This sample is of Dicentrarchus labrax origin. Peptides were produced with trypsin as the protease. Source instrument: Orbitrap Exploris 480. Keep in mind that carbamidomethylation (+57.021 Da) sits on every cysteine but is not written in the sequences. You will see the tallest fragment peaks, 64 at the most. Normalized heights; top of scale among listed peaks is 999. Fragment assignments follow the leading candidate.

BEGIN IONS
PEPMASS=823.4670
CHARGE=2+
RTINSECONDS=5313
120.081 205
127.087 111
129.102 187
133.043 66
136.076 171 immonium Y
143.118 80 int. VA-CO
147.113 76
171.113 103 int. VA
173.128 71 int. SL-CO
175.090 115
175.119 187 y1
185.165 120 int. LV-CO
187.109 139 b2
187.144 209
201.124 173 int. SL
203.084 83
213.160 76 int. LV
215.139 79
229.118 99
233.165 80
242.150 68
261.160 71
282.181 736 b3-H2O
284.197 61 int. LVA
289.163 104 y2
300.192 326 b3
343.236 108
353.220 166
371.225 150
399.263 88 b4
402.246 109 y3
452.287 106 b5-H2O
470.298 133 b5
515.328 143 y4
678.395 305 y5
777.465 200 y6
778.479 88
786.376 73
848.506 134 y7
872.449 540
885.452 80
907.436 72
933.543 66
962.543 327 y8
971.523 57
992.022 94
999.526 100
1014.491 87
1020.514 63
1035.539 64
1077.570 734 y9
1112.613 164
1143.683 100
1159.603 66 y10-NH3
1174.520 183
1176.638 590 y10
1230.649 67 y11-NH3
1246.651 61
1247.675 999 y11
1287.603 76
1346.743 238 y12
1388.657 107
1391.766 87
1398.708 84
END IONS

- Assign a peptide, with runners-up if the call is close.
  {"VSLVAVDNAVYLLNR": "almost certain, 99%"}
Looks chimeric with: SFVISHITNILSSTVPETQELR [z=3] - 872.449 is y7; 971.523 is y8; 999.526 is b9; 1112.613 is b10